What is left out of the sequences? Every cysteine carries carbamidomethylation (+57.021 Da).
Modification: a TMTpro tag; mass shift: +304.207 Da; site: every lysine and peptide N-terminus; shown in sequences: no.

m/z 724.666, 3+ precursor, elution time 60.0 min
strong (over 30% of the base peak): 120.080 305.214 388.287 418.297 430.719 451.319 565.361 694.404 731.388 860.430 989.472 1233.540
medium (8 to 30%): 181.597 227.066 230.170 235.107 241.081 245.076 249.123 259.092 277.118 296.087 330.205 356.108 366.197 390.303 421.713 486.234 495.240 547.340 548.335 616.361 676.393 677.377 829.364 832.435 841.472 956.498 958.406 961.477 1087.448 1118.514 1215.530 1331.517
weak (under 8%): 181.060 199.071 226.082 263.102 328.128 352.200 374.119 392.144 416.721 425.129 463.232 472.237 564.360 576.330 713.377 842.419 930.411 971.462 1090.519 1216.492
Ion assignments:
* 120.080 = F immonium
* 227.066 = internal DE-H2O
* 235.107 = internal DF-CO
* 241.081 = internal EE-H2O
* 245.076 = internal DE
* 249.123 = internal FE-CO
* 259.092 = internal EE
* 263.102 = internal DF
* 277.118 = internal FE
* 305.214 = whole tag
* 356.108 = internal DEE-H2O
* 374.119 = internal DEE
* 390.303 = a1
* 392.144 = internal EDF
* 418.297 = b1
* 451.319 = y1
* 547.340 = b2
* 548.335 = y2-NH3
* 565.361 = y2
* 616.361 = b3-H3PO4
* 676.393 = y3-H2O
* 677.377 = y3-NH3
* 694.404 = y3
* 731.388 = b4-H3PO4
* 829.364 = b4
* 841.472 = y4
* 860.430 = b5-H3PO4
* 930.411 = a5
* 956.498 = y5
* 958.406 = b5
* 989.472 = b6-H3PO4
* 1087.448 = b6
* 1118.514 = b7-H3PO4
* 1216.492 = b7
* 1233.540 = b8-H3PO4
* 1331.517 = b8
Match: IES[Phospho]DEEEDFENK [0.99]
PTMs: phosphorylation on S3
Matched intensity: 77%
Cleavages seen: 10 of 11
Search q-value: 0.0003
Protein: Remodeling and spacing factor 1 (Rsf1, E9PWW9)
Residues: 1345-1356
Organism: Mus musculus
Measured neutral mass: 2170.976 Da

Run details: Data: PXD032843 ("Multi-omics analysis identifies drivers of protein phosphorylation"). Sample: Mus musculus. Sample details: strain: Collaborative Cross strains (mixed in multiplex); material: heart; treatment: fasted 6 hours; extract: Fe-NTA phosphopeptide enrichment; multiplexed samples: male and female mice of 58 Collaborative Cross strains plus pooled reference. Digestion of the proteins employed trypsin. Fragmentation used: HCD.